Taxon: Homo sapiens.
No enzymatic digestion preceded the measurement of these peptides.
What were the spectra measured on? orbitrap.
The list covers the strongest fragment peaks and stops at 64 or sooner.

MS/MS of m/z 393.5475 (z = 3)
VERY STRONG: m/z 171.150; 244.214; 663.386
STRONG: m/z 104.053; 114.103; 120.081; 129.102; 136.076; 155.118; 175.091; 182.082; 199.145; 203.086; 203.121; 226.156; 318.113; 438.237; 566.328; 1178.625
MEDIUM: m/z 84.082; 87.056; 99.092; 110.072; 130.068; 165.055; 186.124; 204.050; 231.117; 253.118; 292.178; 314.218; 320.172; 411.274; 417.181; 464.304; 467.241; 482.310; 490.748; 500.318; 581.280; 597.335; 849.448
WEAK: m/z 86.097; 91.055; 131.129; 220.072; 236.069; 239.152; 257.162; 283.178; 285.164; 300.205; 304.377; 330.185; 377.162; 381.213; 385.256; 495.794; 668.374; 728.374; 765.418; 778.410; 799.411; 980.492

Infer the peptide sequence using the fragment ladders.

The precursor at m/z 393.5475, charge 3+, has a neutral mass of 1177.621 Da.

y fragments, read from the C-terminus, starting with one water and one proton (19.018):
y1 182.082: +163.064 = Y
y2 253.118: +71.036 = A
y3 381.213: +128.095 = K
y4 438.237: +57.024 = G
y5 566.328: +128.091 = K
y6 663.386: +97.058 = P
y7 778.410: +115.024 = D
y8 849.448: +71.038 = A
y9 980.492: +131.044 = M
Step from the final y ion to the whole peptide (MH+): 198.14 = tentatively V + V

Reading the b ions from the N-terminus, with a proton (1.007) as the start:
b2 199.145: +198.138 = tentatively V + V
b3 330.185: +131.040 = M

From these steps alone: [198.138 Da]MADPKGKAY.

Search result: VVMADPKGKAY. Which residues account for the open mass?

198.138: VV, 198.137 by calculation
Total: 1177.617 Da calculated, 1177.621 Da from the precursor.

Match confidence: almost certain, 99%
Peaks accounted for: 182.082 = y1, 253.118 = y2, 381.213 = y3, 438.237 = y4, 566.328 = y5, 663.386 = y6, 778.410 = y7, 849.448 = y8, 980.492 = y9, 490.748 = y9^2, 199.145 = b2, 330.185 = b3, 171.150 = a2, 1178.625 = precursor, 175.091 = int(MA-CO), 186.124 = int(KG), 203.086 = int(MA), 203.121 = int(VM-CO), 226.156 = int(PK), 231.117 = int(VM), 257.162 = int(GKA), 283.178 = int(PKG), 314.218 = int(KGK), 318.113 = int(MAD), 385.256 = int(KGKA), 411.274 = int(PKGK), 417.181 = int(VMAD), 482.310 = int(PKGKA), 84.082 = imm K-NH3, 104.053 = imm M, 136.076 = imm Y